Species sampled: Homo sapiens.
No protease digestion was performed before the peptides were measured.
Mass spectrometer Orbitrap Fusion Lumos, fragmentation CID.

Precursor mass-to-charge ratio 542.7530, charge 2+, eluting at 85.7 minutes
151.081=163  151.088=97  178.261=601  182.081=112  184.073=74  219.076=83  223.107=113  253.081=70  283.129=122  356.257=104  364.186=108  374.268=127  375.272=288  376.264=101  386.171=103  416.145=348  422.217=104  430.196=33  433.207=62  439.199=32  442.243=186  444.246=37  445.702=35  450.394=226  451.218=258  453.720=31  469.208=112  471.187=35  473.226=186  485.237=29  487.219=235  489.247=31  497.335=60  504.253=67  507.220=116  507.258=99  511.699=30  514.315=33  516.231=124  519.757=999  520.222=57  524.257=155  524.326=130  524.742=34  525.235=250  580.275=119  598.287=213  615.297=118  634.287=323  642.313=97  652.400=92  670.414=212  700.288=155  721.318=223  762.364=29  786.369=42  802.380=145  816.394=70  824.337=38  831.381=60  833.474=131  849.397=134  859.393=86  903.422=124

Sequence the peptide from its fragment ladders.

Precursor (2+) at m/z 542.7530: neutral mass 1083.491 Da.

y ladder, starting at 19.018 for water plus a proton, read from the C-terminus:
y1 182.081: +163.063 = Y
y2 283.129: +101.048 = T
y3 430.196: +147.067 = F
y4 487.219: +57.023 = G
y5 634.287: +147.068 = F
y6 721.318: +87.031 = S
The last y ion falls 363.18 short of MH+, which corresponds to a gap, not read here

b series read N-terminus first; origin at a proton (1.007):
b? 364.186: +363.179 = a gap, not read here
b? 451.218: +87.032 = S
b? 598.287: +147.069 = F
b? 802.380: +204.093 = perhaps F + G (order unknown)
b? 903.422: +101.042 = T
From the last b ion to the whole peptide (MH+ - H2O): 163.07 = Y

Sequence with mass gaps: [363.179 Da]SFGFTY.

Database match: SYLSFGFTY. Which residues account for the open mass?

- SYL: calculated 363.179, observed 363.179
Total: 1083.491 Da calculated, 1083.491 Da from the precursor.

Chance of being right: 99%
Assigned peaks: 182.081 -> y1+, 223.107 -> a2+, 283.129 -> y2+, 364.186 -> b3+, 430.196 -> y3+, 433.207 -> b4-H2O+, 439.199 -> SFGF internal, 451.218 -> b4+, 469.208 -> y4-H2O+, 487.219 -> y4+, 580.275 -> b5-H2O+, 598.287 -> b5+, 634.287 -> y5+, 721.318 -> y6+, 802.380 -> b7+, 816.394 -> y7-H2O+, 903.422 -> b8+